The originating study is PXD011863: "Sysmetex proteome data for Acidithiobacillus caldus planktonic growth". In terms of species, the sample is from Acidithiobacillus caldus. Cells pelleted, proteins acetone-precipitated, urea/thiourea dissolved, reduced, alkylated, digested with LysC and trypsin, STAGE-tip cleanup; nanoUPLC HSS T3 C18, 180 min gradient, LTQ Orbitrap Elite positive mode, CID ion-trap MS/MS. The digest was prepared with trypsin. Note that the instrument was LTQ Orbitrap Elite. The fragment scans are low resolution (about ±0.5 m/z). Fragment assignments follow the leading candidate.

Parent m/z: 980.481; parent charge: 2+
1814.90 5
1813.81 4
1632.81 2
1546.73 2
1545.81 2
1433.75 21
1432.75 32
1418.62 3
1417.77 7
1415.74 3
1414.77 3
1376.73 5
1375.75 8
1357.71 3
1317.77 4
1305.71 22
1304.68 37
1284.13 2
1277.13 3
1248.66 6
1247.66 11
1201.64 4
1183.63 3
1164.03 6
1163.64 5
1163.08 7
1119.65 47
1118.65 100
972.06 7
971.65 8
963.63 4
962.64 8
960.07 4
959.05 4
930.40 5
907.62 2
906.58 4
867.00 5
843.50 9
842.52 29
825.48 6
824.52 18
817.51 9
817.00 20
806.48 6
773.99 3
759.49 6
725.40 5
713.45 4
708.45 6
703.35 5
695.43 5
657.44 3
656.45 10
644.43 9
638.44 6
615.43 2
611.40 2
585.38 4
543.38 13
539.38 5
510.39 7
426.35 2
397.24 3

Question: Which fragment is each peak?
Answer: y5 = 543.38, y6 = 644.43, y7 = 759.49, y8 = 906.58, y10 = 1118.65, y11 = 1247.66, y12 = 1304.68, y13 = 1375.75, y14 = 1432.75, y15 = 1545.81, y16 = 1632.81, y16++ = 817.00, b6 = 585.38, b7 = 656.45, b8 = 713.45, b9 = 842.52, b12 = 1201.64, b14 = 1417.77, b18 = 1813.81, y13-H2O = 1357.71, y14-H2O = 1414.77, y14-NH3 = 1415.74, b4-H2O = 397.24, b5-H2O = 510.39, b7-H2O = 638.44, b8-H2O = 695.43, b9-H2O = 824.52, b12-H2O = 1183.63, precursor-H2O++ = 971.65, b7 13C = 657.44, b9-H2O 13C = 825.48, b9 13C = 843.50, y8 13C = 907.62, y10 13C = 1119.65, y11 13C = 1248.66, y12 13C = 1305.71, y13 13C = 1376.73, b14 13C = 1418.62, y14 13C = 1433.75

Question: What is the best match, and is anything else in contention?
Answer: DIVSLGAGEPDFDTPDAIK - 99%